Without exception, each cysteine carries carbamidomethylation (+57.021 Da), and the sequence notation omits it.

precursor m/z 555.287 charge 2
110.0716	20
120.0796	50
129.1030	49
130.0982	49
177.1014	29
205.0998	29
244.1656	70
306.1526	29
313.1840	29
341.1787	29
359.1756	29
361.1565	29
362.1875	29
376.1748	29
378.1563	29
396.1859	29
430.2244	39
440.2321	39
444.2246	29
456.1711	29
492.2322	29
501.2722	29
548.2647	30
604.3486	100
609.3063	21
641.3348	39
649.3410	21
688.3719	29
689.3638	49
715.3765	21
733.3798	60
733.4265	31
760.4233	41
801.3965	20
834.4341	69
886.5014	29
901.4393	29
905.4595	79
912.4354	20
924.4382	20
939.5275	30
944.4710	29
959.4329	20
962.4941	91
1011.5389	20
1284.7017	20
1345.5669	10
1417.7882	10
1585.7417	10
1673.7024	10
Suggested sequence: FGATEFVNPK, firm
Elemental formula: C52H76N12O15 | Cleavages seen: 6 of 9 | Residues the ladder does not order: F6-N8, P9-K10
Marked peaks: 120.0796 (immonium F); 129.1030 (y1-H2O); 177.1014 (a2); 205.0998 (b2); 244.1656 (y2); 341.1787 (y3-NH3); 359.1756 (b4-H2O); 604.3486 (y5); 715.3765 (y6-H2O); 733.3798 (y6); 834.4341 (y7); 905.4595 (y8); 944.4710 (y9-H2O); 962.4941 (y9)

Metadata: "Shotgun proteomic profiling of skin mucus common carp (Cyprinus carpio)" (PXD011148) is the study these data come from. The biological material was derived from Cyprinus carpio. Recorded for this sample: material: skin mucus; treatment: Ichthyophthirius multifiliis exposure by cohabitation; time: 1 day post-exposure; group: exposed 1 day. Digestion was done with trypsin. Acquisition was done on TripleTOF 5600.